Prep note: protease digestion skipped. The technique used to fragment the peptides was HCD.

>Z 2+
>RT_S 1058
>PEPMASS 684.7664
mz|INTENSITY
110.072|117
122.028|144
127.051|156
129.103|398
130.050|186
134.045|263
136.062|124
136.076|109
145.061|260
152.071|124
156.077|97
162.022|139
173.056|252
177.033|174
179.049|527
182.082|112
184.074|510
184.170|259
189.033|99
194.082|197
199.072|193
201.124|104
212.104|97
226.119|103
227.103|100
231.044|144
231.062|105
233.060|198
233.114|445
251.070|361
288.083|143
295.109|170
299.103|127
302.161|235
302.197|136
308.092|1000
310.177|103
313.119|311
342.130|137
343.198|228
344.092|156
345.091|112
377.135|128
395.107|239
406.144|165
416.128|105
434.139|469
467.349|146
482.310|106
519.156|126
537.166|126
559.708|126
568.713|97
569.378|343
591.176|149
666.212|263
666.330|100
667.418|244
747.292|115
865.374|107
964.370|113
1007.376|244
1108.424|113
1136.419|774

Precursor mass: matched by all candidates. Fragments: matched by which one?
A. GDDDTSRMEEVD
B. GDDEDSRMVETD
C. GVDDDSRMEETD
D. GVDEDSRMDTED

The answer is A.

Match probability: 99%
Marked peaks:
134.045 y1
233.114 y2
865.374 y7
173.056 b2
288.083 b3
747.292 b7
1007.376 b9
1136.419 b10
568.713 b10(2+)
559.708 b10-H2O(2+)
145.061 a2
1108.424 a10